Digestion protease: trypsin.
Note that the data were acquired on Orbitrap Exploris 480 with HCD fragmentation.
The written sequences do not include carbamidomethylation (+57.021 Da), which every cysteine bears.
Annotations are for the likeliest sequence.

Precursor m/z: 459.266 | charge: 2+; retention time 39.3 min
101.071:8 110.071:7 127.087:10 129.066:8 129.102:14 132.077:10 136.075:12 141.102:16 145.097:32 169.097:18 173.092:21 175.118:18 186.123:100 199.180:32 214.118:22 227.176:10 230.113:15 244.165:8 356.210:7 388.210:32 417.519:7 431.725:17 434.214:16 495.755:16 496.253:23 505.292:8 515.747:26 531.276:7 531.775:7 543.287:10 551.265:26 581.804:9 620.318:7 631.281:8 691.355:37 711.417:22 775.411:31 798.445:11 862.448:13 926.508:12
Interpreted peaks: y(4) 505.292, y(5) +D 620.318, y(6) +A 691.355, b(2) +LI 227.176, y(1)-18 129.102, a(2) 199.180
Candidates, best first: {"LIADAMRK": "fairly high"}
Molecular formula: C39H72N12O11S; Matched intensity: 15%; Backbone bonds with an ion: 3 of 7